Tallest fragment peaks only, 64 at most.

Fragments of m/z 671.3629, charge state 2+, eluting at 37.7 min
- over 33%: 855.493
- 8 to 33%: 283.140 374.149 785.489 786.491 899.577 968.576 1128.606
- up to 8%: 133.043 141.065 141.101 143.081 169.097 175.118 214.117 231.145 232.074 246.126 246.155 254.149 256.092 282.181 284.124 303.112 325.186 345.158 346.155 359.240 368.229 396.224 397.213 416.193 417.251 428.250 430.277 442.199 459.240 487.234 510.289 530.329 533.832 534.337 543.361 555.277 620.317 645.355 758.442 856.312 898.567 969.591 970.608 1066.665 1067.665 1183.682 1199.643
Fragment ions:
m/z 175.118: y(1)
m/z 530.329: y(4)
m/z 645.355: y(5)
m/z 758.442: y(6)
m/z 855.493: y(7)
m/z 428.250: y(7) 2+
m/z 968.576: y(8)
m/z 1128.606: y(9)
m/z 1199.643: y(10)
m/z 143.081: b(2)
m/z 214.117: b(3)
m/z 374.149: b(4)
m/z 487.234: b(5)
m/z 346.155: a(4)
m/z 459.240: a(5)
m/z 232.074: int(AC[Carbamidomethyl])
m/z 303.112: int(AAC[Carbamidomethyl])
m/z 345.158: int(AC[Carbamidomethyl]I)
m/z 416.193: int(AAC[Carbamidomethyl]I)
m/z 133.043: immonium C(cam)
Best match: AAAC[Carbamidomethyl]IPLDLLER - 99%
Molecular formula: C58H100N16O18S
Monoisotopic mass: 1340.7122 Da
Error: -0.7 ppm
Explained intensity: 55%
Cleavages seen: 8 of 11
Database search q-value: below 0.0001
From protein: Phthiodiolone/phenolphthiodiolone dimycocerosates ketoreductase (FEAC_23860, A0A0D8FSH7)
Observed mass: 1340.711 Da
Looks chimeric with: GTDPAILELAIAR [z=2] - y(2) 246.155, y(3) 359.240, y(4) 430.277, y(5) 543.361, b(6) 555.277, y(7) 785.489, y(8) 898.567, y(10) 1066.665

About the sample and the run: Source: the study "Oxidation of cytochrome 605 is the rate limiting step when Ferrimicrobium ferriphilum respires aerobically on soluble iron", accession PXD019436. The sample originates from Ferrimicrobium acidiphilum DSM 19497. Experimental condition: strain: DSM 19497; material: cells. Protease for the digest: trypsin. Peptides were fragmented with HCD and the spectra were recorded on Orbitrap Fusion.